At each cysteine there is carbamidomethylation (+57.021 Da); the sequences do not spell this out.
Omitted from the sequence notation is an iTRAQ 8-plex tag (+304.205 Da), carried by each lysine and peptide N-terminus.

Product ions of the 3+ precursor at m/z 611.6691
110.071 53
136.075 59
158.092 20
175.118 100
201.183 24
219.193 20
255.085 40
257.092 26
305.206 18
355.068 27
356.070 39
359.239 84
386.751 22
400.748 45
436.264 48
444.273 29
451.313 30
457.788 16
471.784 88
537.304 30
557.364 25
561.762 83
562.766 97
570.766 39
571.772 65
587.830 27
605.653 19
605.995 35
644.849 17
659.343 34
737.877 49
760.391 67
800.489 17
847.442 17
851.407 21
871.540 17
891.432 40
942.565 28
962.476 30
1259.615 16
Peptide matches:
#1 RIPQ[Deamidated]AAMTNADLAR	near certain
PTMs: deamidation on Q4
Formula: C70[13C]7H133N24[15N]O24S
Backbone bonds with an ion: 8 of 13
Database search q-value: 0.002
Order taken from the database: R1-Q4, A10-D11, L12-A13
Peaks accounted for: {"158.092": "y(1)-NH3", "175.118": "y(1)", "359.239": "y(3)", "400.748": "b(4)++", "436.264": "b(5)++", "471.784": "b(6)++", "537.304": "b(7)++", "557.364": "b(2)-NH3", "587.830": "b(8)++", "605.995": "prec-NH3+++", "644.849": "b(9)++", "659.343": "y(6)", "737.877": "b(11)++", "760.391": "y(7)", "800.489": "b(4)", "891.432": "y(8)", "942.565": "b(6)", "962.476": "y(9)"}

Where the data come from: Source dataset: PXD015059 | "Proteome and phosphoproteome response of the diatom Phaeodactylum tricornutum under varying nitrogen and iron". This one is from Phaeodactylum tricornutum. Sample details: material: cells. Protease used: trypsin. Data were collected on LTQ Orbitrap Velos.